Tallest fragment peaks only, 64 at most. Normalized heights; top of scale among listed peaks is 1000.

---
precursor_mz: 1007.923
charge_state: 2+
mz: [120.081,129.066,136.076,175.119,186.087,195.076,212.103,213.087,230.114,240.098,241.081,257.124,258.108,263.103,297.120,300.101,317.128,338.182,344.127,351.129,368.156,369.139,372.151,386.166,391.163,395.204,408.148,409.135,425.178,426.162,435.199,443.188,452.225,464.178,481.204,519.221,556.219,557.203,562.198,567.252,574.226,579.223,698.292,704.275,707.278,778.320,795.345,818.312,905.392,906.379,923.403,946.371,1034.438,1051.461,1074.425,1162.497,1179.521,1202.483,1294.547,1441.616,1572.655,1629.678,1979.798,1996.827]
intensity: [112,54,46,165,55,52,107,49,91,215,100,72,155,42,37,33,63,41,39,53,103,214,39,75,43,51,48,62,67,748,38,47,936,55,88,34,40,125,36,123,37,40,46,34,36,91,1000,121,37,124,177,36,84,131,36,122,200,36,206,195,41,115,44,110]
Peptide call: QEQGMFDQQQPMDGGYR (99%)
Elemental formula: C83H123N25O30S2
Explained intensity: 88%
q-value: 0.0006
Neutral mass: 2013.831 Da
Fragment matches:
795.35 y7
452.23 y4
426.16 b4-NH3
240.10 b2-H2O
369.14 b3-NH3
1294.55 y11
1179.52 y10
1441.62 y12
923.40 y8
175.12 y1
258.11 b2
1051.46 y9
557.20 b5-NH3
906.38 y8-NH3
567.25 y5
1162.50 y10-NH3
818.31 b7-H2O
1629.68 y14
120.08 imm F
368.16 b3-H2O
241.08 b2-NH3
230.11 a2
778.32 y7-NH3
1034.44 y9-NH3
386.17 b3
257.12 internal-QQ
425.18 b4-H2O
317.13 internal-QGM
186.09 internal-QG
395.20 y3
443.19 b4
698.29 y6
136.08 imm Y
391.16 internal-FDQ
263.10 internal-FD
338.18 y2
1572.66 y13
556.22 b5-H2O
344.13 internal-PMD
372.15 internal-DQQ
435.20 y4-NH3
574.23 b5
905.39 y8-H2O
1202.48 b10-H2O
1074.43 b9-H2O
946.37 b8-H2O
704.28 b6-NH3
519.22 internal-FDQQ

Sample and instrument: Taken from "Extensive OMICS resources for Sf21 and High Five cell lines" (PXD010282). Species listed for the study: Spodoptera frugiperda and Trichoplusia ni. Conditions of this sample: strain: Sf21; material: cells; extract: tryptic peptides, high pH reversed-phase prefractionated; method: MaxQuant Andromeda peak list, HCD FTMS. The digestion used trypsin. These are deconvoluted peaks, so an ion of higher charge, the precursor included, can appear at its 1+ m/z.